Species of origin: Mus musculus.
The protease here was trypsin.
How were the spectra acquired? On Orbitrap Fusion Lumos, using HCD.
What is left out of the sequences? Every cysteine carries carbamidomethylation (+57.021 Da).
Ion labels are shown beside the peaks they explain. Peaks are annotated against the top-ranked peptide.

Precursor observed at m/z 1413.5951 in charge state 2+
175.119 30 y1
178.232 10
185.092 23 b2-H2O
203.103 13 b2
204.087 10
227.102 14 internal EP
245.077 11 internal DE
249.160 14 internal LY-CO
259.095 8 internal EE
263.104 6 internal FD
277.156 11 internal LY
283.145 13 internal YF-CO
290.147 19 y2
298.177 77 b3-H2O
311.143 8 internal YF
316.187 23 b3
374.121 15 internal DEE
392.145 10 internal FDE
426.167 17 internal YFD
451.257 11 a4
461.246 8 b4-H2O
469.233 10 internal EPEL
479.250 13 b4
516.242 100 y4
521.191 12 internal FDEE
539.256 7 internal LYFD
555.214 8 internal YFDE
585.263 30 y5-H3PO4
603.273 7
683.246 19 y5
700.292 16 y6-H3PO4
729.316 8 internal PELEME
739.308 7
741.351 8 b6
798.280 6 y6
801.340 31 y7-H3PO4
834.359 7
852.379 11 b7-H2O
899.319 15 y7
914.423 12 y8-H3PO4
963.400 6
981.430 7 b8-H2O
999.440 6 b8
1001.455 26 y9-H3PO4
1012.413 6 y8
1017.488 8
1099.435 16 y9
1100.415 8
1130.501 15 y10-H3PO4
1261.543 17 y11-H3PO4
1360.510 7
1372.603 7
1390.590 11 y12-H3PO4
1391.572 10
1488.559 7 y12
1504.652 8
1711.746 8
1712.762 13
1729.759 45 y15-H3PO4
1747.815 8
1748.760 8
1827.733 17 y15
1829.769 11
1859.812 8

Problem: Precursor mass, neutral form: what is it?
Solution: It is 2825.176 Da, since (m/z − 1.00728) × 2 gives that value.

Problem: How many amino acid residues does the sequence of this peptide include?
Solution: Number of residues: 23.

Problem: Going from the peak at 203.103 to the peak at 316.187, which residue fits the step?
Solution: The separation is 113.084, consistent with leucine or isoleucine (L/I) at residue mass 113.084.

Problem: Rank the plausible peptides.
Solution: TTLYFDEEPELEMESLTDS(+79.97)PEDR
Conf.: good

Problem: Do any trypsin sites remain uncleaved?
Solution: No, none.

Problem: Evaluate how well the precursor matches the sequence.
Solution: Taking 1413.5830 as the calculated m/z, the error equals +8.6 ppm.

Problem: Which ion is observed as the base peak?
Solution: The ion y4 accounts for m/z 516.242: the last 4 residues (PEDR), charge 1+.

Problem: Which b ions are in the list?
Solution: b2, b3, b4, b6 and b8.